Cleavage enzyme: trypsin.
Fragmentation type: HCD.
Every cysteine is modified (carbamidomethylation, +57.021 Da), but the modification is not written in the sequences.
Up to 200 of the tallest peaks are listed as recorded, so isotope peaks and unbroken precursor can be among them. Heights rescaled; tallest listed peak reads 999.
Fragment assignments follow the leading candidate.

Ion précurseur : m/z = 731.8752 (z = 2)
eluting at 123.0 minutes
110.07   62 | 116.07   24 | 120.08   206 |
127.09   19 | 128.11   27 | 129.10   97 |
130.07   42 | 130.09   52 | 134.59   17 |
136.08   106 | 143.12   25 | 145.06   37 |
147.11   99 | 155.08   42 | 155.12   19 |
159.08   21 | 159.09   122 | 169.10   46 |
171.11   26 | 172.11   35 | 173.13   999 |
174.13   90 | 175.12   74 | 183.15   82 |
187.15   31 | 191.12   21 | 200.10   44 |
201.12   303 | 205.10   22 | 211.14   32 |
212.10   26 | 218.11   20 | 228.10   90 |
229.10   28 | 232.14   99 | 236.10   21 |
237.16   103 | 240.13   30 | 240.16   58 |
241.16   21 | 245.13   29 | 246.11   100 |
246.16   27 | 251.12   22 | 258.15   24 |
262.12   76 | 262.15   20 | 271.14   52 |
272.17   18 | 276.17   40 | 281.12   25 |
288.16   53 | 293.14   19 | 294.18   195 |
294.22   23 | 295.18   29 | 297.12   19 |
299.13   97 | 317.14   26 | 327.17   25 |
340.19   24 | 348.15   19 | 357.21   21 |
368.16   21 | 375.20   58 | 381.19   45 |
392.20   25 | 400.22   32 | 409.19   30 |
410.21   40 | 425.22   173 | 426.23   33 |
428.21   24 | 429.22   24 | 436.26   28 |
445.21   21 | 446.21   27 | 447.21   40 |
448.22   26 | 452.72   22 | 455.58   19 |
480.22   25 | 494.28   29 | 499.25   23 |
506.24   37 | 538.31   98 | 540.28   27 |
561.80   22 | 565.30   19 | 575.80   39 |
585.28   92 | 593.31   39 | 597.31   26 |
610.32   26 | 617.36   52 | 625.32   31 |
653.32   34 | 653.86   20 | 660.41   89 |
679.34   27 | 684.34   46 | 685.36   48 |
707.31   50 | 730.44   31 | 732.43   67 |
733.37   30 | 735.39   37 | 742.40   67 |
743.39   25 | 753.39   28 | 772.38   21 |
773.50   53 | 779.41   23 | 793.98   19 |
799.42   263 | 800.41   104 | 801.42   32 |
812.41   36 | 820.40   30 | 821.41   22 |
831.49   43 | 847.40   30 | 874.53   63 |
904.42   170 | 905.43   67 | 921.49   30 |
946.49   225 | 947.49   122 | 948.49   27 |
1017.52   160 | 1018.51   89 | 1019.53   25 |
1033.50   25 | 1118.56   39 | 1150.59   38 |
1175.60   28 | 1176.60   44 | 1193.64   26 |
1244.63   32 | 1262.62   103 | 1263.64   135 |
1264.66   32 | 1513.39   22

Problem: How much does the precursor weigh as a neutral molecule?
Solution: The m/z less the proton mass (1.00728), all multiplied by 2, is 1461.736 Da.

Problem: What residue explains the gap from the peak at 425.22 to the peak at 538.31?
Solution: The gap amounts to 113.09; the matching residue is leucine or isoleucine (L/I) at residue mass 113.08.

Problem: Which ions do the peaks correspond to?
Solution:
- a2, 173.13
- b2, 201.12
- y7, 799.42
- y8, 946.49
- imm. F, 120.08
- y2, 294.18
- y3, 425.22
- y9, 1017.52
- y8 isotope, 947.49
- y12, 1262.62
- internal SGT, 246.11
- y1, 147.11
- y4, 538.31
- y1-H2O, 129.10
- a2 isotope, 174.13
- internal SGT-H2O, 228.10
- internal FGG, 262.12
- y6, 742.40
- internal GGFL, 375.20
- b3, 288.16
- y1-NH3, 130.09
- y2-H2O, 276.17
- y10, 1118.56
- internal SG, 145.06
- y3 isotope, 426.23
- internal LSG-H2O, 240.13
- internal FGGF, 409.19
- internal LM, 245.13
- y11, 1175.60
- y8 2nd isotope, 948.49
- b4-H2O, 327.17
- b5-H2O, 428.21
- internal LSG, 258.15
- b6-H2O, 499.25
- internal FG, 205.10
- internal GT, 159.08

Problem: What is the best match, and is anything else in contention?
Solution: SLSGTAFGGFLMFK (near certain)